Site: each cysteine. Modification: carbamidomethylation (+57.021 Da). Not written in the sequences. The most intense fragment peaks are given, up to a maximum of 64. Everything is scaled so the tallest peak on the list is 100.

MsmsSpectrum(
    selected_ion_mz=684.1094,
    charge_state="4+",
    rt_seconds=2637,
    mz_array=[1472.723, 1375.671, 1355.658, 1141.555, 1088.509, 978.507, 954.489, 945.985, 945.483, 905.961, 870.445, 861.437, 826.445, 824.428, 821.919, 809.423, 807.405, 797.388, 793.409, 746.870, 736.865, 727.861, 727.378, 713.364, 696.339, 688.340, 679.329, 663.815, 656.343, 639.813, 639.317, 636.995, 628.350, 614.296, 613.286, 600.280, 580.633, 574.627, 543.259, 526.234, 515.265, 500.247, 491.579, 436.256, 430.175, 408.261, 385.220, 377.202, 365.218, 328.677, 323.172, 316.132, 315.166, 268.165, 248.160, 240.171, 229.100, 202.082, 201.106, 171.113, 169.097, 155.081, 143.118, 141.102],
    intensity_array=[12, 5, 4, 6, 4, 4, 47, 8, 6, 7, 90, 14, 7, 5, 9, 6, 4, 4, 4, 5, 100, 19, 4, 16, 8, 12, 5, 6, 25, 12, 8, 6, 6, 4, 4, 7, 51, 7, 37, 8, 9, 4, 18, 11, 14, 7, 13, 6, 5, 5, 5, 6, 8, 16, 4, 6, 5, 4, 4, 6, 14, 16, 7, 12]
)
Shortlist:
1) VAPMSNLLPAPGLPPHGQQAKEDHTK: near certain
Modified residues: none; Calculated monoisotopic mass: 2732.4068 Da; Matched intensity: 86%; Bond coverage: 16 of 25; Source protein: AT-rich interactive domain-containing protein 3B (ARID3B, Q8IVW6); Protein positions: 134-159; Species: Homo sapiens; Precursor neutral mass: 2732.408 Da
Annotated peaks: {"248.16": "y2", "385.22": "y3", "500.25": "y4", "1141.56": "y10", "639.81": "y11(2+)", "1375.67": "y12", "688.34": "y12(2+)", "1472.72": "y13", "736.87": "y13(2+)", "491.58": "y13(3+)", "793.41": "y14(2+)", "821.92": "y15(2+)", "870.45": "y16(2+)", "580.63": "y16(3+)", "905.96": "y17(2+)", "954.49": "y18(2+)", "171.11": "b2", "268.17": "b3", "600.28": "b6", "713.36": "b7", "826.45": "b8", "679.33": "y12-18(2+)", "727.86": "y13-18(2+)", "861.44": "y16-18(2+)", "945.48": "y18-18(2+)", "696.34": "b7-17", "809.42": "b8-17", "143.12": "a2", "240.17": "a3", "141.10": "internal AP-28", "155.08": "internal PG", "169.10": "internal AP", "201.11": "internal PM-28", "202.08": "internal SN", "229.10": "internal PM", "315.17": "internal SNL", "316.13": "internal PMS", "323.17": "internal PAPG", "365.22": "internal PGLP", "430.18": "internal PMSN", "436.26": "internal PAPGL", "543.26": "internal PMSNL", "656.34": "internal PMSNLL", "945.99": "y18-18(2+) M+1"}

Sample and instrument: Sample source (organism): Homo sapiens. The digesting enzyme was trypsin. Fragmentation by HCD.